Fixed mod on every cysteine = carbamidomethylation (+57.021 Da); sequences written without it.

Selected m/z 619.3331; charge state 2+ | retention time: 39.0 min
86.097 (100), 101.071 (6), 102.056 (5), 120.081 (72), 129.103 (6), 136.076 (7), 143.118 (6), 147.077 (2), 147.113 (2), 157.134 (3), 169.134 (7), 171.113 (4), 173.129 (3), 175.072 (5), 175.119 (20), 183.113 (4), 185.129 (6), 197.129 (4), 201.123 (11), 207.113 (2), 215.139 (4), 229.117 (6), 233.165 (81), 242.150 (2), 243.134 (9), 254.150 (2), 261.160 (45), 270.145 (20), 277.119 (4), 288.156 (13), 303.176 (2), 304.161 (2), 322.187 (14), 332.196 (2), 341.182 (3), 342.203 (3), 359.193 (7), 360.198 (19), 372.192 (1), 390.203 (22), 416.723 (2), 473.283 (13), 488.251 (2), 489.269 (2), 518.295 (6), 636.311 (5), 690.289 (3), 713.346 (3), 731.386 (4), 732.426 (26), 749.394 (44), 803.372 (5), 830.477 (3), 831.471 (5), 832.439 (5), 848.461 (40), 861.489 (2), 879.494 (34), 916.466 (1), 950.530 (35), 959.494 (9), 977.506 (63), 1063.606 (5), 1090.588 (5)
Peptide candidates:
1. FLEVEFLGQR (0.99)
PTMs: none
Molecular formula: C58H88N14O16
Matched intensity: 70%
Assigned peaks:
  86.097 Imm-L/I
  101.071 Imm-Q
  102.056 Imm-E
  120.081 Imm-F
  143.118 int(LG-CO)
  171.113 int(LG)
  175.119 y1
  201.123 int(EV-CO)
  215.139 int(LE-CO)
  229.117 int(EV)
  233.165 a2
  243.134 int(LE)
  261.160 b2
  277.119 int(EF)
  303.176 y2
  342.203 int(LEV)
  360.198 y3
  372.192 b3-H2O
  390.203 b3
  473.283 y4
  489.269 b4
  731.386 y6-H2O
  749.394 y6
  848.461 y7
  959.494 y8-H2O
  977.506 y8
  1090.588 y9

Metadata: The sample originates from Homo sapiens. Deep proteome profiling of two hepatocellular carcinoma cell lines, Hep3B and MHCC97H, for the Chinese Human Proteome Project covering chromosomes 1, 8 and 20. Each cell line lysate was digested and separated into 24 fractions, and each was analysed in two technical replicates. Experimental condition: run type: fraction series; strain: Hep3B; material: cells; health: hepatocellular carcinoma; method: Q Exactive, data-dependent LC-MS/MS; fraction: fraction 13. These are HCD spectra.